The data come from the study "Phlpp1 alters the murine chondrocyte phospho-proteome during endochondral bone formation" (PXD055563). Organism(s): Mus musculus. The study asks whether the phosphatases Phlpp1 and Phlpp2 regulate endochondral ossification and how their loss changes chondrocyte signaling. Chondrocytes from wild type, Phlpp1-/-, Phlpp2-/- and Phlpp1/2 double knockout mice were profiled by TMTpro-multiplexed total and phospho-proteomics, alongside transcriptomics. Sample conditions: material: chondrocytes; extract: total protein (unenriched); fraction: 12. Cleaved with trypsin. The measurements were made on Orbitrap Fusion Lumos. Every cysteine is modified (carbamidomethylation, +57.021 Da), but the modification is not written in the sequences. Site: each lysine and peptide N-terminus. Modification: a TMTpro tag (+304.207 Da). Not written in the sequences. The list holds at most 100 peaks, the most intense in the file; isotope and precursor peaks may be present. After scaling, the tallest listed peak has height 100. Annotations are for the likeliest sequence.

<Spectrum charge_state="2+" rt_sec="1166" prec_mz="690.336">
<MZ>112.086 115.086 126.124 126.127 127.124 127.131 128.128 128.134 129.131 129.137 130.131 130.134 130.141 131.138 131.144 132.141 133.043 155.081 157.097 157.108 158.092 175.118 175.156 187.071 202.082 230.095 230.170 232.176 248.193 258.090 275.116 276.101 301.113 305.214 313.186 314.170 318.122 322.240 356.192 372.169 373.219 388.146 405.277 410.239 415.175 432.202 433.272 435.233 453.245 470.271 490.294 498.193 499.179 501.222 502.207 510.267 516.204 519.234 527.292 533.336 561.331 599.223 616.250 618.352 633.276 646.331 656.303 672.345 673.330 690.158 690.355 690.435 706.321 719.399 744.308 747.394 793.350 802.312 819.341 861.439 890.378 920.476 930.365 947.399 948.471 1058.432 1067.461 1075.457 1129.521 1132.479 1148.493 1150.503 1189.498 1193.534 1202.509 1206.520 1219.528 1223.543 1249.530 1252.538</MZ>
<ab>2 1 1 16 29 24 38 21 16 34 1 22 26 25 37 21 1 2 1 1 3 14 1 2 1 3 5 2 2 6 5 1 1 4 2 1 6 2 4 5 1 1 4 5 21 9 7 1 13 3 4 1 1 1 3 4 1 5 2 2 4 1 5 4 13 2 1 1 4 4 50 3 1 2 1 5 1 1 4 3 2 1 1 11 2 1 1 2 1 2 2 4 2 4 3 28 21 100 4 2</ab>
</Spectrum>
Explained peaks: 175.118 = y1 | 432.202 = y3 | 519.234 = y4 | 633.276 = y5 | 819.341 = y7 | 890.378 = y8 | 947.399 = y9 | 433.272 = b1 | 490.294 = b2 | 561.331 = b3 | 618.352 = b4 | 747.394 = b5 | 861.439 = b6 | 948.471 = b7 | 157.108 = y1-H2O | 158.092 = y1-NH3 | 318.122 = y2-NH3 | 415.175 = y3-NH3 | 501.222 = y4-H2O | 502.207 = y4-NH3 | 616.250 = y5-NH3 | 744.308 = y6-H2O | 802.312 = y7-NH3 | 930.365 = y9-NH3 | 405.277 = a1 | 533.336 = a3 | 719.399 = a5 | 920.476 = a7 | 301.113 = internal GEN | 388.146 = internal GENS | 112.086 = immonium R-NH3 | 133.043 = immonium C(cam) | 305.214 = whole tag | 126.124 = tag reporter | 126.127 = tag reporter | 127.124 = tag reporter | 127.131 = tag reporter | 128.128 = tag reporter | 128.134 = tag reporter | 129.131 = tag reporter | 129.137 = tag reporter | 130.131 = tag reporter | 130.134 = tag reporter | 130.141 = tag reporter | 131.138 = tag reporter | 131.144 = tag reporter | 132.141 = tag reporter
Proposed sequence: QGAGENSPCR
Confidence in the match: confident, 99%
Runners-up: n/a
Molecular formula: C48[13C]7H91N17[15N]2O20S
Matched intensity: 59%
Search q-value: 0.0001
Protein: FAT atypical cadherin 1 (Fat1, A0A1L1SQU7)
Protein positions: 4561-4570
Organism: Mus musculus